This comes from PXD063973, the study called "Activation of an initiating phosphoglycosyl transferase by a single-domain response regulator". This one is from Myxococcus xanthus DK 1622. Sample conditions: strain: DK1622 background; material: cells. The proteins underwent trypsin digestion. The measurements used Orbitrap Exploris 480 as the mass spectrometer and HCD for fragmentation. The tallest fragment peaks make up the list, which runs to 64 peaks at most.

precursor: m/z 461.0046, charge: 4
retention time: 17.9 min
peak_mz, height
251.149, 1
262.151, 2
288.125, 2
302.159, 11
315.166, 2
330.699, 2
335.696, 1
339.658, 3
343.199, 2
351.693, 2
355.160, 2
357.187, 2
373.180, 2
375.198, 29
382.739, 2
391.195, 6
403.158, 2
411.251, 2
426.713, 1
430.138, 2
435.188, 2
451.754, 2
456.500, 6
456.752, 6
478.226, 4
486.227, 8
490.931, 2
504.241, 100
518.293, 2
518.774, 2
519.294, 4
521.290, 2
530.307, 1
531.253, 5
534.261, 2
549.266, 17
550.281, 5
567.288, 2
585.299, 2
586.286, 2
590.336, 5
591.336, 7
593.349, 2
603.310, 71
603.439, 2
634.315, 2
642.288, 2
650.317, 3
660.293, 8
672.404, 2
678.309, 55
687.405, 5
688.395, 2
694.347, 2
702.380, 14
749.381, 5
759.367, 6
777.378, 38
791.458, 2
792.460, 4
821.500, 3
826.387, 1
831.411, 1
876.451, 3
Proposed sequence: ELKPTHVALAFDKESR (0.90)
Chemical formula: C82H133N23O25 | Monoisotopic mass: 1839.9843 Da | Mass error: +2.7 ppm | Share of listed intensity explained: 7% | Bond coverage: 7 of 15 | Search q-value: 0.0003 | Organism: Myxococcus xanthus | Measured neutral mass: 1839.989 Da | Residues whose order the peaks leave open: E1-K3, P4-V7, A8-L9, A10-F11, S15-R16
Labelled peaks: y2 = 262.151; y3-H2O = 373.180; y3 = 391.195; y7++ = 426.713; precursor-H2O++++ = 456.500; precursor-NH3++++ = 456.752; y13+++ = 490.931; y9++ = 518.774; y4 = 519.294; y5 = 634.315
Probable second peptide in the scan: KDFSAEVVEEAR [z=3] - y3 = 375.198; b4 = 478.226; y4 = 504.241; b5 = 549.266; y5 = 603.310; b6 = 678.309; y6 = 702.380; b7 = 777.378; b8 = 876.451